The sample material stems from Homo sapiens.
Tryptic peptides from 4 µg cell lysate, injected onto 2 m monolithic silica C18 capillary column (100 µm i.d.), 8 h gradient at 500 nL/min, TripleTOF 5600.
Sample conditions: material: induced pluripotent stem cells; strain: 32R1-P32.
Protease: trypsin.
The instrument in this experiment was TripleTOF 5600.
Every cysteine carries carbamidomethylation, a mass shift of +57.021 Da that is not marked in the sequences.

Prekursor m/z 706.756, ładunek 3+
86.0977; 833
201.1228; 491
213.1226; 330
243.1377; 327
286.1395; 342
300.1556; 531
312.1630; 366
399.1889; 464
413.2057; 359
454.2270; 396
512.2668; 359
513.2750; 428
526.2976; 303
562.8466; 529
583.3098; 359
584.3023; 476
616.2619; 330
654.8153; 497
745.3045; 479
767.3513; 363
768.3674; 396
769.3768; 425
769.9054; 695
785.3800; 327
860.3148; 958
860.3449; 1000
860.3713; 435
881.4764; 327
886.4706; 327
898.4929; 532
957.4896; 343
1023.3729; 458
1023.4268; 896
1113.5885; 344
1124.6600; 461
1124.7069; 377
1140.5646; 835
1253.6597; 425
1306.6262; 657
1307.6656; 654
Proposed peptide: LELIPDVTIPPSIAQLTGLK
How sure: low
Observed mass: 2117.246 Da
Marked peaks:
- imm L/I, 86.0977
- y(4)-17^2, 201.1228
- b(2), 243.1377
- y(11)^2, 562.8466
- y(11), 1124.6600